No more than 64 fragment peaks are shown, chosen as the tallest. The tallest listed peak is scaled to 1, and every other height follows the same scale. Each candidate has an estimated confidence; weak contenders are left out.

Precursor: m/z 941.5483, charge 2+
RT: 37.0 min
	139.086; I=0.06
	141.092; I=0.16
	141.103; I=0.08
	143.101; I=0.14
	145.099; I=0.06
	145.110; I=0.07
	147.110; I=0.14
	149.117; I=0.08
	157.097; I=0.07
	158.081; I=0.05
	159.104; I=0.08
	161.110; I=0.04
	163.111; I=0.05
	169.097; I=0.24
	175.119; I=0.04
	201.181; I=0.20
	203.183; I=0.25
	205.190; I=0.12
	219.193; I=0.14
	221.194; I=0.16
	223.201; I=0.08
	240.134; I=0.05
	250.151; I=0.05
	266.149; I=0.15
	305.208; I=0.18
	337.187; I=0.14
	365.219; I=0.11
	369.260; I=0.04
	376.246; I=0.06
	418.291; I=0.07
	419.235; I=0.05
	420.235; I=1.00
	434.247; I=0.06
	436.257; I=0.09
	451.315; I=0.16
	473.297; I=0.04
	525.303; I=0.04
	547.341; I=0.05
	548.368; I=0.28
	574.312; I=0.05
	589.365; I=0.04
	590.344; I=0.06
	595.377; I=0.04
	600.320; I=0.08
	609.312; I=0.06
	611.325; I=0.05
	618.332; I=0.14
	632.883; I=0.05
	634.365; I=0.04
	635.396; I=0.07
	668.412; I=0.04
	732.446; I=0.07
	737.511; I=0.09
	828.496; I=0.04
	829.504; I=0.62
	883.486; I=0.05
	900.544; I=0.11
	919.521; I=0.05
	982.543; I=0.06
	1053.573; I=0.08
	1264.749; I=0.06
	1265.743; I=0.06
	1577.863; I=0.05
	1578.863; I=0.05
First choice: [iTRAQ8plex]-DPTPPAVAPPSPK[iTRAQ8plex], probability 99%
Mods: an iTRAQ 8-plex tag on the N-terminus and an iTRAQ 8-plex tag on K13
Chemical formula: C72[13C]14H140N20[15N]2O24
Monoisotopic mass: 1881.0821 Da
Precursor error: -0.0 ppm
Bond coverage: 9 of 12
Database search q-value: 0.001
Annotation: b1 = 420.235, y5 = 829.504, y2 = 548.368, int. PA = 169.097, tag ion = 305.208, y1 = 451.315, int. PPA = 266.149, b3 = 618.332, y6 = 900.544, b8 = 1053.573, b3-H2O = 600.320, int. PA-CO = 141.103, y3 = 635.396, y4 = 732.446, b7 = 982.543, y10 isotope = 1265.743, y10 = 1264.749, a3 = 590.344, y10++ = 632.883, b6 = 883.486

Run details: The specimen is from Sus scrofa domesticus. Sample details: run type: fraction series; strain: Duroc x Landrace x Large White crossbred; material: longissimus dorsi skeletal muscle; multiplexed diets: control (1.31% lysine), lysine deficiency (0.83% lysine), lysine rescue, pooled reference; fraction: 12. Digest: trypsin. Data were collected with HCD fragmentation on Orbitrap Fusion.